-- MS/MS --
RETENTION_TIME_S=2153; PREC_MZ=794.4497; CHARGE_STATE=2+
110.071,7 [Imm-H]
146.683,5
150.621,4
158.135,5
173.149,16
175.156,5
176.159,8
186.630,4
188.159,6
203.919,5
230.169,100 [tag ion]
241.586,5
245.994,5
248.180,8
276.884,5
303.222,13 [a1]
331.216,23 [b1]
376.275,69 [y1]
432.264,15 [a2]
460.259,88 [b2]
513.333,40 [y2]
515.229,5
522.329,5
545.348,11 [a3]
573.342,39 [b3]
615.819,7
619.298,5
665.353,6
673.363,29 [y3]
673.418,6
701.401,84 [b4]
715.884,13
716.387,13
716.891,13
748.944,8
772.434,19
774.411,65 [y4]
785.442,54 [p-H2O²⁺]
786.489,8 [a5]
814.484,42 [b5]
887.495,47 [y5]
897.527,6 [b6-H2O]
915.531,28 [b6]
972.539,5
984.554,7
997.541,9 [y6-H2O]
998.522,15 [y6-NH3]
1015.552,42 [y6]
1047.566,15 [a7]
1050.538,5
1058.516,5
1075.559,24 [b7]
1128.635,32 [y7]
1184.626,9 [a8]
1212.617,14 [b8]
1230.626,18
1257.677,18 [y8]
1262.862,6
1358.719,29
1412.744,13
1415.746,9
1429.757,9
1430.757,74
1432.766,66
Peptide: (+229.16)-TEIQLTC(+57.02)HK(+229.16)
How sure: very high, 99%
PTMs: a TMT 6/10/11-plex tag on the N-terminus, carbamidomethylation on C7 and a TMT 6/10/11-plex tag on K9
Calculated monoisotopic mass: 1586.8856 Da
Intensity explained: 69%
Cleavages seen: 8 of 8
Taxon: Felis catus
Order not fixed by the main ion series: none

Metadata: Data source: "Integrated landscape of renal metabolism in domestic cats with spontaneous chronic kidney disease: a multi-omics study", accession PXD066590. Sample origin: Felis catus. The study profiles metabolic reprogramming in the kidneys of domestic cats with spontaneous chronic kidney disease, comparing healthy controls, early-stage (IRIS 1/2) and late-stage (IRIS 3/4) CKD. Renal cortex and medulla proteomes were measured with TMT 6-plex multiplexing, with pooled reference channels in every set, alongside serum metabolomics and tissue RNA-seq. Digest: trypsin. Acquisition instrument: Orbitrap Fusion Lumos.